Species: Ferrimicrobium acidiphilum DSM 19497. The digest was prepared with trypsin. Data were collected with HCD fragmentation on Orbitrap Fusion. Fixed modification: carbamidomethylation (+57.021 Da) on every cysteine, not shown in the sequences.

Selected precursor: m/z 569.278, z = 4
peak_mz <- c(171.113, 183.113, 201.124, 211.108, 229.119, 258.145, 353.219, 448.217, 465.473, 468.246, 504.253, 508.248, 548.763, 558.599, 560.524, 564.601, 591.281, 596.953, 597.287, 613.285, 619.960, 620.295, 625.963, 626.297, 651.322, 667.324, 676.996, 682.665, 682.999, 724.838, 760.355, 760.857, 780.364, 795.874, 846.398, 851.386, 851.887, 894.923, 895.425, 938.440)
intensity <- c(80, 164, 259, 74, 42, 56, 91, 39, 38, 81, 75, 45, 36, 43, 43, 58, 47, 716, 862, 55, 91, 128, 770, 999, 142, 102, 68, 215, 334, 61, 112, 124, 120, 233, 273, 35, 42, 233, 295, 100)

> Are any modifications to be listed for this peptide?
No modifications to list.

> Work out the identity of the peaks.
504.25 -> y5, 651.32 -> y6, 780.36 -> y7, 667.32 -> y11++, 724.84 -> y12++, 760.36 -> y13++, 795.87 -> y14++, 846.40 -> y15++, 564.60 -> y15+++, 894.92 -> y16++, 596.95 -> y16+++, 938.44 -> y17++, 625.96 -> y17+++, 682.67 -> y19+++, 229.12 -> b2, 619.96 -> b17+++, 211.11 -> b2-H2O, 468.25 -> b5-H2O, 201.12 -> a2, 258.15 -> a3, 171.11 -> internal-GL, 597.29 -> y16+++ M+1, 620.30 -> b17+++ M+1, 626.30 -> y17+++ M+1, 683.00 -> y19+++ M+1, 760.86 -> y13++ M+1, 895.43 -> y16++ M+1

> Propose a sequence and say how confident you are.
EVGLSPTAADRYPHEFSGGQR [0.99]

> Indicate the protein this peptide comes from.
Glutathione import ATP-binding protein GsiA (gsiA2, A0A0D8FYC1), residues 483 to 503.

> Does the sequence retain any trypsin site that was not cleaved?
Number missed: 1, directly after R11.

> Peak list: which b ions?
b2 and b17.

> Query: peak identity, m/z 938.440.
The annotation at m/z 938.440 is y17++, which stands for the last 17 residues (SPTAADRYPHEFSGGQR), charge 2+.